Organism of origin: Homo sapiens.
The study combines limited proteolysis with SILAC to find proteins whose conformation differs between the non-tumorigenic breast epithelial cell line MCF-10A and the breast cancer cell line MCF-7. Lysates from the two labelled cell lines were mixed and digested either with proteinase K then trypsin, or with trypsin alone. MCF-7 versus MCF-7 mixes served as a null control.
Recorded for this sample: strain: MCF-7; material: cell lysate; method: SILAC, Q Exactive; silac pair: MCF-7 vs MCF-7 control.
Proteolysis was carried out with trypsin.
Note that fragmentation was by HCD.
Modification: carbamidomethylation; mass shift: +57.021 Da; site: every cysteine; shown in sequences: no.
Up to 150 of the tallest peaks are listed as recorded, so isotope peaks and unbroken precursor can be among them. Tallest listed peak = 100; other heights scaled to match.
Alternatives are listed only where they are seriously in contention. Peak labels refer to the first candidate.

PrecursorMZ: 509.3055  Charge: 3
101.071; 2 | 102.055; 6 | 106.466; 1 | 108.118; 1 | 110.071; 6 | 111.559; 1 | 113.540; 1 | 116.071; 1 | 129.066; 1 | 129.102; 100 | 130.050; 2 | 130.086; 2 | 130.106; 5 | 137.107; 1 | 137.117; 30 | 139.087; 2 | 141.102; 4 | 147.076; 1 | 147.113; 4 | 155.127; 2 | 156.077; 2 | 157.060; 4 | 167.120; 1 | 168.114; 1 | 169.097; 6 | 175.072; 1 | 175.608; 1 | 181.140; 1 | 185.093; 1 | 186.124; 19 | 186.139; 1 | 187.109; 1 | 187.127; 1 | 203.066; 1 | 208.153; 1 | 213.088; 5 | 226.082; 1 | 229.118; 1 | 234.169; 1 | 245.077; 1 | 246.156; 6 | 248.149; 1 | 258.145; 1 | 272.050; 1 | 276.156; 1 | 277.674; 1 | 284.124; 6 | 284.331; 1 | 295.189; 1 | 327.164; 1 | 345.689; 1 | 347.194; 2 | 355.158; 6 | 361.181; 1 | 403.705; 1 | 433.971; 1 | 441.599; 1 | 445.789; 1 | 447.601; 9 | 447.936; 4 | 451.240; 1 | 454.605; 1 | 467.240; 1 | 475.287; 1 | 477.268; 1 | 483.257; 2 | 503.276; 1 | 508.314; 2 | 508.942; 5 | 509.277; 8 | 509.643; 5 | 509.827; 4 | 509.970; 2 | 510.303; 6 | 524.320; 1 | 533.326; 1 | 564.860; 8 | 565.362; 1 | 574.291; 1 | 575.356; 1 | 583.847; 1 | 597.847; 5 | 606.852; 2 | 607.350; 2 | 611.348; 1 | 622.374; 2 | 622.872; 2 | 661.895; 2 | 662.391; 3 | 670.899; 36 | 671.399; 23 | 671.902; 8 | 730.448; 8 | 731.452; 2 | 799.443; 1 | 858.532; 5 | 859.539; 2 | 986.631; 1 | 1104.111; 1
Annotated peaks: 147.113 y1 +K | 276.156 y2 +E | 347.194 y3 +A | 475.287 y4 +K | 730.448 y7 +GVV | 858.532 y8 +K | 986.631 y9 +K | 564.860 y11^2+ +AA | 622.374 y12^2+ +D | 670.899 y13^2+ +P | 447.601 y13^3+ | 186.124 b2 +GK | 129.102 y1-18 | 130.086 y1-17 | 258.145 y2-18 | 661.895 y13-18^2+ | 662.391 y13-17^2+ | 168.114 b2-18 | 169.097 b2-17 | 284.124 internal PDA | 483.257 internal PDAAK | 611.348 internal PDAAKK | 102.055 E immonium | 130.106 y1-18 isotope | 187.127 b2 isotope | 447.936 y13^3+ isotope | 565.362 y11^2+ isotope | 622.872 y12^2+ isotope | 671.399 y13^2+ isotope | 671.902 y13^2+ 2nd isotope | 731.452 y7 isotope | 859.539 y8 isotope
Interpretation: GKPDAAKKGVVKAEK
How sure: very high, 99%
Next best: none close
Mods: none
Molecular formula: C67H120N20O20
Precursor error: -2.7 ppm
Share of listed intensity explained: 63%
Bonds covered: 10 of 14
Taxon: Homo sapiens
Order not shown by the fragments: G1-K2, G9-V11